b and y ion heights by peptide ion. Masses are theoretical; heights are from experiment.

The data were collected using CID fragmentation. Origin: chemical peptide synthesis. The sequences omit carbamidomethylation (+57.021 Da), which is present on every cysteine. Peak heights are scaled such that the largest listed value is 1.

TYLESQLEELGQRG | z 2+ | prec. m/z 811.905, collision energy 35
232.140   0.03 y2
265.118   0.08 b2
360.199   0.13 y3
378.202   0.08 b3
417.220   0.80 y4
507.245   0.14 b4
530.305   0.52 y5
558.786   0.03 y10^2
594.277   0.05 b5
623.307   0.03 y11^2
659.347   0.54 y6
679.849   0.49 y12^2
722.336   0.16 b6
761.381   0.04 y13^2
774.389   1.00 b13^2
788.390   0.59 y7
835.420   0.23 b7
901.474   0.43 y8
964.462   0.26 b8
1029.532   0.20 y9
1093.505   0.31 b9
1116.564   0.53 y10
1206.589   0.47 b10
1245.607   0.28 y11
1263.610   0.10 b11
1358.691   0.10 y12
1391.669   0.12 b12

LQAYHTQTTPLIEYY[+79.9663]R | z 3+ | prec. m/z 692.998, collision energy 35
242.150   0.05 b2
313.187   0.02 b3
412.173   0.04 y5^2
418.149   0.09 y2
421.711   0.02 b7^2
472.235   0.03 b8^2
517.241   1.00 y7^2
522.759   0.18 b9^2
567.765   0.13 y8^2
571.285   0.05 b10^2
581.212   0.30 y3
613.309   0.12 b5
618.289   0.14 y9^2
627.828   0.29 b11^2
682.318   0.03 y10^2
684.370   0.30 b12^2
710.255   0.19 y4
714.357   0.01 b6
732.842   0.02 y11^2
748.891   0.12 b13^2
801.372   0.02 y12^2
823.339   0.32 y5
830.422   0.04 b14^2
842.416   0.04 b7
882.903   0.04 y13^2
918.422   0.49 y14^2
936.423   0.06 y6
943.463   0.07 b8
982.451   0.02 y15^2
1033.475   0.52 y7
1044.511   0.48 b9
1134.523   0.02 y8
1254.648   0.04 b11

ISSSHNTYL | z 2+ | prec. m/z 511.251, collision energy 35
201.123   0.12 b2
295.165   0.19 y2
324.161   0.08 y5^2
375.187   0.08 b4
396.213   0.04 y3
411.193   0.08 y7^2
445.704   1.00 b8^2
454.709   0.27 y8^2
626.289   0.08 b6
727.337   0.31 b7
821.379   0.31 y7
890.400   0.77 b8
908.411   0.19 y8

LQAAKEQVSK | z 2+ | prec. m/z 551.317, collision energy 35
234.145   0.09 y2
242.150   0.31 b2
295.661   0.01 y5^2
313.187   0.16 b3
333.213   0.04 y3
359.708   0.01 y6^2
384.224   0.05 b4
385.214   0.01 b7^2
430.745   0.26 y8^2
461.272   0.08 y4
478.264   0.05 b9^2
494.775   0.24 y9^2
512.319   0.05 b5
590.314   0.19 y5
641.362   0.07 b6
718.409   0.20 y6
769.420   0.05 b7
789.446   0.30 y7
860.484   1.00 y8
868.489   0.16 b8
955.521   0.11 b9

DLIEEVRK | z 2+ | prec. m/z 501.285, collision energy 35
229.118   0.35 b2
303.214   0.06 y2
330.687   0.03 y5^2
342.202   0.11 b3
387.229   0.70 y6^2
402.282   0.19 y3
443.771   0.47 y7^2
471.245   0.05 b4
531.325   0.35 y4
600.288   0.04 b5
660.367   1.00 y5
773.452   0.39 y6
855.457   0.13 b7

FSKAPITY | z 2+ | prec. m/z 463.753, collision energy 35
182.081   0.58 y1
235.108   0.10 b2
283.129   0.67 y2
346.703   0.02 y6^2
363.203   0.07 b3
373.216   0.29 b7^2
396.213   0.02 y3
434.240   0.10 b4
493.266   0.11 y4
531.293   0.02 b5
564.303   0.08 y5
644.377   0.73 b6
692.398   0.24 y6
745.424   1.00 b7
779.430   0.10 y7

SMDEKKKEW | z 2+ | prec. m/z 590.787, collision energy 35
205.097   0.20 y1
219.080   0.14 b2
295.668   0.02 y4^2
334.107   0.37 b3
360.173   0.08 b6^2
424.221   0.53 b7^2
462.235   0.55 y3
463.149   0.35 b4
481.751   0.81 y7^2
488.742   1.00 b8^2
547.271   0.28 y8^2
718.425   0.55 y5
719.339   0.52 b6
847.434   0.80 b7
962.494   0.62 y7
976.477   0.33 b8